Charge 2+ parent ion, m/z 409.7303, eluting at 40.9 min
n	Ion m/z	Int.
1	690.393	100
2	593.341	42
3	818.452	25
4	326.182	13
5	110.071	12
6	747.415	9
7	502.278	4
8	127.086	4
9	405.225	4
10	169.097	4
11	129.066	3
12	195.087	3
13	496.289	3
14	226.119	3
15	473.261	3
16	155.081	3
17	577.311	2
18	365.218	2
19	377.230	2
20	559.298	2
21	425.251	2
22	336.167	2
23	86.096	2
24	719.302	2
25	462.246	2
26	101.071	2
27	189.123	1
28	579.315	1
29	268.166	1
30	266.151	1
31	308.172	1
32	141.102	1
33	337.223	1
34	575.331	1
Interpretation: AGPPAVHGL
P(correct): 0.99
Modifications: none | Formula: C37H59N11O10 | Calculated mass: 817.4446 Da | Source protein: SWI/SNF complex subunit SMARCC2 (SMARCC2, Q8TAQ2) | Precursor neutral mass: 817.446 Da | Stretches of unproven order: G8-L9
Peak assignments: imm. L/I 86.096 | a2 101.071 | imm. H 110.071 | internal GP-CO 127.086 | b2 129.066 | internal PA-CO 141.102 | internal GP 155.081 | internal PA 169.097 | y2 189.123 | internal HG 195.087 | b3 226.119 | internal PPA 266.151 | internal PAV 268.166 | y3-H2O 308.172 | y3 326.182 | internal PPAV 365.218 | internal PAVH 405.225 | y4 425.251 | internal PAVHG 462.246 | y5 496.289 | internal PPAVH 502.278 | internal PPAVHG 559.298 | y6 593.341 | y7 690.393 | y8 747.415 | precursor 818.452

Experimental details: The sample was sourced from Homo sapiens. Sample conditions: run type: fraction series; strain: SK-N-MC expressing HLA-A*02:01; material: cells; health: Ewing sarcoma; treatment: untreated; extract: HLA class I peptides (bb7.2 immunoprecipitation); fraction: 5. No enzymatic digestion preceded the measurement of these peptides. MS/MS acquired on Orbitrap Fusion.